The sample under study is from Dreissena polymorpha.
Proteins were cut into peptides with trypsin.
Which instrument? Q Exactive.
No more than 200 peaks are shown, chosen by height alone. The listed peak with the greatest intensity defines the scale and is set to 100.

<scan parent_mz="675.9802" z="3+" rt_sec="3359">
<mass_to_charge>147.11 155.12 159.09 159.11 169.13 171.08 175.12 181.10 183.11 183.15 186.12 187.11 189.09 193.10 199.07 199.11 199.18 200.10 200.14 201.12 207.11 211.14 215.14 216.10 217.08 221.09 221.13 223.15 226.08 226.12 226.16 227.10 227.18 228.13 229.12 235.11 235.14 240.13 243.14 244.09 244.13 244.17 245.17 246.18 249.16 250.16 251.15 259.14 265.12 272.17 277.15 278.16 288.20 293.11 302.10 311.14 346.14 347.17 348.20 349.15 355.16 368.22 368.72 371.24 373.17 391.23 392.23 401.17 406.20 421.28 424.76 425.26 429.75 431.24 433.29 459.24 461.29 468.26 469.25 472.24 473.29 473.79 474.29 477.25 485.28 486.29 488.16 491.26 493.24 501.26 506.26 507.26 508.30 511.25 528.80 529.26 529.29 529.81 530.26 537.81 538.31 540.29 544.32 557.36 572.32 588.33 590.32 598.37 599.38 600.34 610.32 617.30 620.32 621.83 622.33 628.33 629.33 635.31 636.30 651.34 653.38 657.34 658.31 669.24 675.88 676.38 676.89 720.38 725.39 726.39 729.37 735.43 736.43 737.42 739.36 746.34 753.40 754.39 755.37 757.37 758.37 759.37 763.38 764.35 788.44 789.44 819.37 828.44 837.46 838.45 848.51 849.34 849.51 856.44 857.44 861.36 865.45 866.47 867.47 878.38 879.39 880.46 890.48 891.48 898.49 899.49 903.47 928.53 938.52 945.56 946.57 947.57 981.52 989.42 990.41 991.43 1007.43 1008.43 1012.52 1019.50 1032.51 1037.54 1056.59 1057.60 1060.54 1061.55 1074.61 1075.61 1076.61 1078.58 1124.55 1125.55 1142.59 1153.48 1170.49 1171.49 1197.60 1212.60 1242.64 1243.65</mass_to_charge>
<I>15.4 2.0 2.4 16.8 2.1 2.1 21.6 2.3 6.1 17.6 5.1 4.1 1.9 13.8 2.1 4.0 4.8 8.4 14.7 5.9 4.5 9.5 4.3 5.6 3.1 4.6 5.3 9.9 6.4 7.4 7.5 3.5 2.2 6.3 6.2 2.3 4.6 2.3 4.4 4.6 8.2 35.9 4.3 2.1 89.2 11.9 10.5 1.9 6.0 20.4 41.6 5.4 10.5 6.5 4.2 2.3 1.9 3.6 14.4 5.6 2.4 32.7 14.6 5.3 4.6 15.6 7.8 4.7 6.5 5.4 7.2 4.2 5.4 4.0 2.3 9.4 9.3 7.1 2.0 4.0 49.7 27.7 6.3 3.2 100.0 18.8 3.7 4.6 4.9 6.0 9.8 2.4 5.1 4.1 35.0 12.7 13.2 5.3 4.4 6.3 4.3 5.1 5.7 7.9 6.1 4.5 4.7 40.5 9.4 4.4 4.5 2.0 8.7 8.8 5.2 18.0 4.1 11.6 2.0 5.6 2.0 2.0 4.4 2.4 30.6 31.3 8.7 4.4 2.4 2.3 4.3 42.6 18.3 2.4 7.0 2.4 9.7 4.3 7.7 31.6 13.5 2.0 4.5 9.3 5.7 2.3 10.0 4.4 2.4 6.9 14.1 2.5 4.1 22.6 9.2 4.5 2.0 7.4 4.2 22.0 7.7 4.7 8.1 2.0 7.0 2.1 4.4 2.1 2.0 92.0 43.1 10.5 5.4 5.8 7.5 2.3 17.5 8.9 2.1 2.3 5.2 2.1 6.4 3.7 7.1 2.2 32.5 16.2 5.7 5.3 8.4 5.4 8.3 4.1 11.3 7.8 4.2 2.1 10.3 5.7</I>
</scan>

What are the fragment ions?
- y1, 147.11
- b2-H2O, 226.12
- y2-H2O, 226.16
- b2-NH3, 227.10
- b2, 244.13
- y2, 244.17
- y2 iso1, 245.17
- b3-H2O, 355.16
- b3, 373.17
- y3, 391.23
- y3 iso1, 392.23
- a5, 501.26
- y4, 506.26
- y4 iso1, 507.26
- b5-H2O, 511.25
- b5, 529.26
- b5 iso1, 530.26
- b6-H2O, 610.32
- y5-H2O, 617.30
- b6, 628.33
- b6 iso1, 629.33
- y5, 635.31
- b7-H2O, 739.36
- y6-H2O, 746.34
- b7, 757.37
- b7 iso1, 758.37
- y6, 764.35
- b8, 856.44
- b8 iso1, 857.44
- y7-NH3, 861.36
- y7, 878.38
- y7 iso1, 879.39
- y8-H2O, 989.42
- y8-NH3, 990.41
- y8, 1007.43
- y8 iso1, 1008.43
- b9, 1019.50
- y9-NH3, 1153.48
- y9, 1170.49
- y9 iso1, 1171.49

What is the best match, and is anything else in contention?
KDEGVVEVYENEEDFPK, confident

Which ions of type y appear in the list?
y1, y2, y3, y4, y5, y6, y7, y8 and y9.

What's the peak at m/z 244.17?
Ion y2 is the peak at m/z 244.17: the last 2 residues (PK), charge 1+.

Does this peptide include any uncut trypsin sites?
Missed cleavage count: 1; located after K1.

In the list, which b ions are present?
b2, b3, b5, b6, b7, b8 and b9.